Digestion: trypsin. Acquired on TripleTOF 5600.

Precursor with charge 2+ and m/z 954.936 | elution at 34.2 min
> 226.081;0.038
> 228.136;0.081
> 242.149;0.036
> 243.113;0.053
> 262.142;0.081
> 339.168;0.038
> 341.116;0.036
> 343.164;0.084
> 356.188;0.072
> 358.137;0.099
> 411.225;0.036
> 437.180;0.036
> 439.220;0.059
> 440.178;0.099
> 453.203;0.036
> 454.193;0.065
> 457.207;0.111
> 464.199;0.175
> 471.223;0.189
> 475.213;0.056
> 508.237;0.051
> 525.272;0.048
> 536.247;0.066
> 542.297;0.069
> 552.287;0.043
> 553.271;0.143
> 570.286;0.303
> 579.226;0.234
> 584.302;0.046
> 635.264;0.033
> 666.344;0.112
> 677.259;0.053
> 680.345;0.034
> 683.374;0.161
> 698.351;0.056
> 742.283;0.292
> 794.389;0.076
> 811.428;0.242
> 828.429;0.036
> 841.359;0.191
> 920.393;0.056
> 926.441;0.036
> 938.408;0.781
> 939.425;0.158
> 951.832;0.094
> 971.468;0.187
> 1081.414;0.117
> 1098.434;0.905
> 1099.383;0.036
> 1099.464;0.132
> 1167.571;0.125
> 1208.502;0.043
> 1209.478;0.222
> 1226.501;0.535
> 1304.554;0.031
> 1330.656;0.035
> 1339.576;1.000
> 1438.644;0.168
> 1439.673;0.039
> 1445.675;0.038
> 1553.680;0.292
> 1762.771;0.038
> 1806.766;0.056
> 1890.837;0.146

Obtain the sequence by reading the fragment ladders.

Neutral precursor mass: 1907.857 Da, from m/z 954.936 at charge 2+.

Stepping through the y ions from the C-terminus, beginning from water plus a proton (19.018):
y2 262.142: +243.124 = possibly D + K, or R + S
y4 464.199: +202.057 = possibly D + S
y5 579.226: +115.027 = D
y6 742.283: +163.057 = Y
y7 841.359: +99.076 = V
y8 938.408: +97.049 = P
y9 1098.434: +160.026 = C(+57.02)
y10 1226.501: +128.067 = Q
y11 1339.576: +113.075 = L/I
y12 1438.644: +99.068 = V
y13 1553.680: +115.036 = D
Remaining mass between the last y ion and MH+: 355.18 = a gap of unknown composition

b ions, from the N-terminus, starting at a proton (1.007):
b2 228.136: +227.129 = possibly A + R, or L/I + N, or Q + V
b3 356.188: +128.052 = Q
b4 471.223: +115.035 = D
b5 570.286: +99.063 = V
b6 683.374: +113.088 = L/I
b7 811.428: +128.054 = Q
b8 971.468: +160.040 = C(+57.02)
b10 1167.571: +196.103 = possibly P + V
b12 1445.675: +278.104 = possibly D + Y, or F + M
b? 1762.771: +317.096 = a gap of unknown composition
From: last b ion; to: whole peptide (MH+ - H2O); difference: 128.08 = K

The complement of y 262.142 lies 115.04 from b 1762.771: D

Reading, N- to C-terminus: [227.129 Da]QDVLQC(+57.02)PVYD[202.057 Da]DK (unresolved stretches are given as masses). Leu and Ile weigh the same, so both are written L.

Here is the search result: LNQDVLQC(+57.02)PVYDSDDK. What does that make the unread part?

LN accounts for the 227.129 gap (calc. 227.127).
SD accounts for the 202.057 gap (calc. 202.059).
Peptide mass: 1907.857 Da (calculated).

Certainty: 99%
Matched peaks: 262.142 y2, 464.199 y4, 579.226 y5, 742.283 y6, 841.359 y7, 938.408 y8, 1098.434 y9, 1226.501 y10, 1339.576 y11, 1438.644 y12, 1553.680 y13, 228.136 b2, 356.188 b3, 471.223 b4, 570.286 b5, 683.374 b6, 811.428 b7, 971.468 b8, 1167.571 b10, 1330.656 b11, 1445.675 b12, 1762.771 b15, 920.393 y8-H2O, 1081.414 y9-NH3, 1208.502 y10-H2O, 1209.478 y10-NH3, 339.168 b3-NH3, 453.203 b4-H2O, 454.193 b4-NH3, 552.287 b5-H2O, 553.271 b5-NH3, 666.344 b6-NH3, 794.389 b7-NH3, 542.297 a5, 242.149 int LQ, 343.164 int QDV, 358.137 int NQD, 457.207 int NQDV